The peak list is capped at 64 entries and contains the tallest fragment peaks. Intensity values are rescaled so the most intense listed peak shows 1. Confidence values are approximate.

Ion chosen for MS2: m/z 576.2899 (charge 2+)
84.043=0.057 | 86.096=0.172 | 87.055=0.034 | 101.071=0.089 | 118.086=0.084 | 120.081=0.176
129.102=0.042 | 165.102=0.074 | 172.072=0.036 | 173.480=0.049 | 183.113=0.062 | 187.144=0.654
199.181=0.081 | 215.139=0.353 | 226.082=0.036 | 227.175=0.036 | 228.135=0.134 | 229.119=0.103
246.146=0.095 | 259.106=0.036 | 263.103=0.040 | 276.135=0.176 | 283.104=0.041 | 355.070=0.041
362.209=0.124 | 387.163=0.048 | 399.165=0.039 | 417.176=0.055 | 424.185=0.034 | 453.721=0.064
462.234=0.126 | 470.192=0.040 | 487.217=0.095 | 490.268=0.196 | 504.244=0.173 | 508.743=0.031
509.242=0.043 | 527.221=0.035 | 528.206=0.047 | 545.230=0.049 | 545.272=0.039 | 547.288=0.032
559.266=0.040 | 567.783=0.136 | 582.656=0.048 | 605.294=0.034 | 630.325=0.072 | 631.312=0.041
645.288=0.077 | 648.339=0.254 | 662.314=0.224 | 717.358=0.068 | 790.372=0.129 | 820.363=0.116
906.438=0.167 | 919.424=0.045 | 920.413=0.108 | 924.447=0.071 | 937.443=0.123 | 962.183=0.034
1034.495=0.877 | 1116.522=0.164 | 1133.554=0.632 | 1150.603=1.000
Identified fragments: {"118.086": "y1", "246.146": "y2", "504.244": "y5", "605.294": "y6", "662.314": "y7", "790.372": "y8", "937.443": "y9", "215.139": "b2", "362.209": "b3", "490.268": "b4", "547.288": "b5", "648.339": "b6", "906.438": "b9", "1034.495": "b10", "228.135": "y2-H2O", "229.119": "y2-NH3", "487.217": "y5-NH3", "645.288": "y7-NH3", "919.424": "y9-H2O", "920.413": "y9-NH3", "630.325": "b6-H2O", "631.312": "b6-NH3", "717.358": "b7-H2O", "187.144": "a2", "567.783": "p-NH3^2", "172.072": "internal-GN", "259.106": "internal-SGN", "276.135": "internal-FQ", "387.163": "internal-SGNQ", "86.096": "immonium L/I", "87.055": "immonium N", "101.071": "immonium Q", "120.081": "immonium F"}
Candidate: TIFQGTSGNQV
ID confidence: firm
PTMs: none
Matched intensity: 61%
Bonds covered: 7 of 10
Protein match: AT-rich interactive domain-containing protein 2 (ARID2, Q68CP9)
Species: Homo sapiens
Observed mass: 1150.565 Da
Order taken from the database: T1-I2, S7-N9

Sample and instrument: This one is from Homo sapiens. The sample: run type: fraction series; strain: SK-N-MC expressing HLA-A*02:01; material: cells; health: Ewing sarcoma; treatment: untreated; extract: HLA class I peptides (bb7.2 immunoprecipitation); fraction: 6. Data were acquired on peptides that had not been treated with a protease. The mass spectrometer was Orbitrap Fusion.